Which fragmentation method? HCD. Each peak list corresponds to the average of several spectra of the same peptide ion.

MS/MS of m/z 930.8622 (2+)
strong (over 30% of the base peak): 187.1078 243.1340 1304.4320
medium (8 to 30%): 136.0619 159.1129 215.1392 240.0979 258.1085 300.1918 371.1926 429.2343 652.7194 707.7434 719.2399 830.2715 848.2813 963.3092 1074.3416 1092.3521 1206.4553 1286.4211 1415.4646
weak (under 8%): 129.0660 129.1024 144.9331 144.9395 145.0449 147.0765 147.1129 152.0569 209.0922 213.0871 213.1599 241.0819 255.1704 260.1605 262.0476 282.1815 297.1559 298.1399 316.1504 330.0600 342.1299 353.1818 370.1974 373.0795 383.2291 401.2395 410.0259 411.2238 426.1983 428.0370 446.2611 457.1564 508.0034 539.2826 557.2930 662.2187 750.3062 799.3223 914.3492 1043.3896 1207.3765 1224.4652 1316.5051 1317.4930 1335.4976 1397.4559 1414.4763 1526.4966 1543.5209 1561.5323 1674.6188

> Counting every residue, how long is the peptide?
It has 15 residues.

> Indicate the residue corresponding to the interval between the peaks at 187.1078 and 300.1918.
The spacing of 113.0840 matches leucine or isoleucine (L/I), whose residue mass is 113.0841.

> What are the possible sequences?
SVLEQPDEDEGRDEY(ph)
Probability: 99%

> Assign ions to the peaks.
1304.4320 y10, 187.1078 b2, 243.1340 int. LE, 300.1918 b3, 159.1129 a2, 1415.4646 y11-NH3, 371.1926 int. LEQ, 429.2343 b4, 707.7434 y11-H2O^2, 719.2399 y5, 652.7194 y10^2, 830.2715 y6-H2O, 848.2813 y6, 1286.4211 y10-H2O, 963.3092 y7, 1074.3416 y8-H2O, 215.1392 int. LE-CO, 1092.3521 y8, 258.1085 int. EQ, 240.0979 int. EQ-H2O, 1543.5209 y12-H2O, 1207.3765 y9, 401.2395 a4, 411.2238 b4-H2O, 557.2930 b5, 539.2826 b5-H2O, 282.1815 b3-H2O, 1674.6188 y13, 1561.5323 y12, 373.0795 y2-H2O, 1414.4763 y11-H2O, 457.1564 int. PDED, 213.0871 int. PD, 353.1818 int. LEQ-H2O, 662.2187 y4, 262.0476 y1, 342.1299 int. PDE, 213.1599 int. VL

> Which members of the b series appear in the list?
b2, b3, b4 and b5.

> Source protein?
Putative inorganic phosphate export protein YjbB (yjbB, P0AF43), residues 529 to 543.